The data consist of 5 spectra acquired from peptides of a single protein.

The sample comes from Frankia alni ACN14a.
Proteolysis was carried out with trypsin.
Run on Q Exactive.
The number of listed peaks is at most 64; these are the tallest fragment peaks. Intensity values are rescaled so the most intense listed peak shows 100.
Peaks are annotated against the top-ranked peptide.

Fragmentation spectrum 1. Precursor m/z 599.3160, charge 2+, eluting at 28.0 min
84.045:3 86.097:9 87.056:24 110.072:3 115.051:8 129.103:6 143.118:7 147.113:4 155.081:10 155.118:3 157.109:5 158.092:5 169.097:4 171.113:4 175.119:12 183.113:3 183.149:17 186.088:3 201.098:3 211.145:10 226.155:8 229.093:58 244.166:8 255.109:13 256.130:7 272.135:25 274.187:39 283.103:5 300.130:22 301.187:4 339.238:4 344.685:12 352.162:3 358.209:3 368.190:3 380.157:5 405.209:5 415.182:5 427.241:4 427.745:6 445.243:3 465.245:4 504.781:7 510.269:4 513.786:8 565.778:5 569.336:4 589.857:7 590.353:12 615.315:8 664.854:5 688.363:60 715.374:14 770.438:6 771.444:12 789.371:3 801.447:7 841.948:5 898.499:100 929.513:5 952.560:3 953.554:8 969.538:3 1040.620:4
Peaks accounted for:
175.12  y1
274.19  y2
688.36  y6
344.69  y6²⁺
801.45  y7
898.50  y8
969.54  y9
115.05  b2
229.09  b3
300.13  b4
510.27  b6
157.11  y1-H2O
158.09  y1-NH3
283.10  b4-NH3
380.16  b5-NH3
87.06  a2
201.10  a3
272.14  a4
169.10  int(AP)
183.15  int(PL-CO)
186.09  int(NA)
211.15  int(PL)
415.18  int(PTTD)
86.10  immonium L/I
Possible peptides:
* GGNAPLPTTDVR | very strong
Probable co-eluting peptide: RPSALILSGGPK/2 at m/z 598.36, with y1 147.11, y2 244.17, y3 301.19, y4 358.21, y5 445.24, b10 952.56

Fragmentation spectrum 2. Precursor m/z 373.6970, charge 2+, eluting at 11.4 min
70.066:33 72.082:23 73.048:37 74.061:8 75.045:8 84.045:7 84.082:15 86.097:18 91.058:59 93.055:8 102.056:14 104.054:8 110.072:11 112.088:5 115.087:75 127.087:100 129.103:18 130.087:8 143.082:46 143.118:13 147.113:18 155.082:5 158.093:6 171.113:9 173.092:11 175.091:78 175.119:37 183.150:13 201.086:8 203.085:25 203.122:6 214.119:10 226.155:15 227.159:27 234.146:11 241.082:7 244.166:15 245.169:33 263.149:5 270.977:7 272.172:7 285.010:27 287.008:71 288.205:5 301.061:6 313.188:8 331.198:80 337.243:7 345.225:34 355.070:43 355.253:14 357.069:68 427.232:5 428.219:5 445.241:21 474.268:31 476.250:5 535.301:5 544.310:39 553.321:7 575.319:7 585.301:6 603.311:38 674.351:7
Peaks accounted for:
147.11  y1
234.15  y2
331.20  y3
445.24  y4
544.31  y5
203.09  b2
129.10  y1-H2O
130.09  y1-NH3
313.19  y3-H2O
427.23  y4-H2O
428.22  y4-NH3
214.12  y4-H2O²⁺
175.09  a2
70.07  immonium P
72.08  immonium V
84.08  immonium K-NH3
104.05  immonium M
Possible peptides:
* AMVNPSK | very strong

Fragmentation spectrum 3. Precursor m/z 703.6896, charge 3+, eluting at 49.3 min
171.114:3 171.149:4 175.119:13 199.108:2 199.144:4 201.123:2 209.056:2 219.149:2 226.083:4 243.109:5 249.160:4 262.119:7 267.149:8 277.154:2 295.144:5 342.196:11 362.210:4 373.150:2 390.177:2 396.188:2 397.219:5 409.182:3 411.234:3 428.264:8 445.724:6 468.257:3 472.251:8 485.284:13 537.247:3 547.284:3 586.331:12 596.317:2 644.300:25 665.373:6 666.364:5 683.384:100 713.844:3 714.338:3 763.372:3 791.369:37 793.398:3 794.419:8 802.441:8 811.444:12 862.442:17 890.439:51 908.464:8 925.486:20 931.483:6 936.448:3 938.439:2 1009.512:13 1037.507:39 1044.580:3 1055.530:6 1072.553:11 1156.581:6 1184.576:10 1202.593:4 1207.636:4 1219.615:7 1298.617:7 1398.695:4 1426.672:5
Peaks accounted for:
175.12  y1
428.26  y4
485.28  y5
586.33  y6
683.38  y7
342.20  y7²⁺
811.44  y8
925.49  y9
1072.55  y10
1219.62  y11
472.25  b4
644.30  b6
791.37  b7
396.19  b7²⁺
890.44  b8
445.72  b8²⁺
1037.51  b9
1184.58  b10
1298.62  b11
1426.67  b12
713.84  b12²⁺
411.23  y4-NH3
468.26  y5-NH3
665.37  y7-H2O
666.36  y7-NH3
794.42  y8-NH3
397.22  y8-H2O²⁺
908.46  y9-NH3
1055.53  y10-NH3
1202.59  y11-NH3
763.37  a7
862.44  a8
1009.51  a9
1156.58  a10
171.11  int(PT-CO)
199.11  int(PT)
243.11  int(NQ)
262.12  int(FN)
267.15  int(FF-CO)
295.14  int(FF)
390.18  int(FNQ)
537.25  int(FFNQ)
Possible peptides:
* VRTDGDFVFFNQPTGPGVR | very strong

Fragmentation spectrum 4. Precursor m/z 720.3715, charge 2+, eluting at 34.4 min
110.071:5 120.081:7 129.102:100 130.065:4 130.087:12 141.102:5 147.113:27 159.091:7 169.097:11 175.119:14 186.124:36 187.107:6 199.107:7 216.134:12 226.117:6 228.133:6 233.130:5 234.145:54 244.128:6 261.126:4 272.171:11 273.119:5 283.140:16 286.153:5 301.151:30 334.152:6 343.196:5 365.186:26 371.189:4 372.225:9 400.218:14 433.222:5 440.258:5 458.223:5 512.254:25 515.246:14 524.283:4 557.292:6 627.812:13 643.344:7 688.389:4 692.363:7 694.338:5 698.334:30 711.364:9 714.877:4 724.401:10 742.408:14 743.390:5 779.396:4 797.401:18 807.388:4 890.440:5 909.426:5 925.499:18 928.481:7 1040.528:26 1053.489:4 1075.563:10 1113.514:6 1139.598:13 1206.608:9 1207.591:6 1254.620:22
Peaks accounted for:
147.11  y1
234.15  y2
365.19  y3
512.25  y4
698.33  y5
797.40  y6
925.50  y7
1040.53  y8
1139.60  y9
1254.62  y10
627.81  y10²⁺
186.12  b2
301.15  b3
400.22  b4
515.25  b5
643.34  b6
742.41  b7
928.48  b8
1075.56  b9
1206.61  b10
129.10  y1-H2O
130.09  y1-NH3
216.13  y2-H2O
779.40  y6-H2O
169.10  b2-NH3
283.14  b3-H2O
724.40  b7-H2O
372.23  a4
711.36  parent-H2O²⁺
244.13  int(KD)
343.20  int(KDV)
433.22  int(VWF)
458.22  int(KDVD)
120.08  immonium F
159.09  immonium W
Possible peptides:
* GKDVDKVWFMSK | very strong

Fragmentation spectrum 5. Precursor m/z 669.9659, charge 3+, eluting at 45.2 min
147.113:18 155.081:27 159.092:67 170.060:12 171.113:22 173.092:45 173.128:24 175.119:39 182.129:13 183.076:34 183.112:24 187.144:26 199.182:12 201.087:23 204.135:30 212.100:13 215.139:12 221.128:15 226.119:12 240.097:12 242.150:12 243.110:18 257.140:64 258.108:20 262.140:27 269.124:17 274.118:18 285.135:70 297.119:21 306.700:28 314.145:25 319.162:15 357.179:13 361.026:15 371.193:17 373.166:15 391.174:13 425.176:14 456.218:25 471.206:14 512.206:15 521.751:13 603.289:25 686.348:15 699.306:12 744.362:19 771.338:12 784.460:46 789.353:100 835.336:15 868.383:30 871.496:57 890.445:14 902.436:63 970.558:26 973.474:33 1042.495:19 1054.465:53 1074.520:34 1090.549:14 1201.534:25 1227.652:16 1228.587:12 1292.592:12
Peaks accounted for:
147.11  y1
204.14  y2
319.16  y3
456.22  y4
603.29  y5
789.35  y7
902.44  y8
973.47  y9
1074.52  y10
1292.59  y12
201.09  b2
258.11  b3
771.34  y7-H2O
183.08  b2-H2O
240.10  b3-H2O
297.12  b4-H2O
425.18  b5-H2O
512.21  b6-H2O
1201.53  b12-H2O
173.09  a2
243.11  int(GGQ)
314.15  int(AGGQ)
159.09  immonium W
Possible peptides:
* EAGGQSWAM(+15.99)TAIGEFHDGK | very strong
Probable co-eluting peptide: IGAEVSPGDVLVGK/2 at m/z 670.87, with b2 171.11, b3 242.15, b4 371.19, y8 784.46, y10 970.56, y13 1227.65

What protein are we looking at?
Transport associated protein (FRAAL6074, Q0RCX6).

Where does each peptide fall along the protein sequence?
GGNAPLPTTDVR (8-19), VRTDGDFVFFNQPTGPGVR (41-59), GKDVDKVWFMSK (362-373), EAGGQSWAMTAIGEFHDGK (465-483), AMVNPSK (487-493).

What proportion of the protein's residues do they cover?
They cover 69 of 496 residues (14%).